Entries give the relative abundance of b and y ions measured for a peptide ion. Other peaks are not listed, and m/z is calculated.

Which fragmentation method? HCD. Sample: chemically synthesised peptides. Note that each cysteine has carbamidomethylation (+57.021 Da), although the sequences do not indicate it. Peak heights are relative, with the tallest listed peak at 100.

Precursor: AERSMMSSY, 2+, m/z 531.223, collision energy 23
(182.081;100) = y1
(880.365;96) = b8
(793.333;80) = b7
(269.113;76) = y2
(706.301;72) = b6
(356.145;22) = y3
(575.261;17) = b5
(440.686;11) = b8²⁺
(487.186;6) = y4
(397.170;5) = b7²⁺
(861.359;5) = y7
(357.188;4) = b3
(201.087;3) = b2
(353.654;3) = b6²⁺
(444.220;2) = b4
(705.258;1) = y6

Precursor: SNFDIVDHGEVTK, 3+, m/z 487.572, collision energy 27
(630.317;100) = y11²⁺
(499.269;65) = y9²⁺
(556.783;55) = y10²⁺
(202.082;45) = b2
(442.727;41) = y8²⁺
(785.379;22) = y7
(393.193;14) = y7²⁺
(670.352;14) = y6
(884.447;14) = y8
(533.293;11) = y5
(687.338;9) = y12²⁺
(147.113;8) = y1
(248.160;8) = y2
(335.680;8) = y6²⁺
(347.229;4) = y3
(349.151;3) = b3
(997.531;3) = y9
(464.178;2) = b4
(1112.558;2) = y10

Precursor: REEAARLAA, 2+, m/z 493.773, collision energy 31
(357.188;100) = b6²⁺
(830.437;61) = y8
(572.352;52) = y6
(701.394;51) = y7
(449.249;46) = b8²⁺
(486.231;37) = b4
(557.268;35) = b5
(161.092;33) = y2
(415.194;30) = b3
(413.730;22) = b7²⁺
(286.151;13) = b2
(501.314;13) = y5
(279.138;6) = b5²⁺
(274.176;4) = y3
(430.277;4) = y4

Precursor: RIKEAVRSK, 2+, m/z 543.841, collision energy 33
(427.272;100) = b7²⁺
(527.330;43) = b4
(930.573;42) = y8
(470.788;36) = b8²⁺
(817.489;36) = y7
(560.352;30) = y5
(689.394;23) = y6
(147.113;21) = y1
(697.436;17) = b6
(234.145;13) = y2
(398.287;10) = b3
(409.248;10) = y7²⁺
(465.790;10) = y8²⁺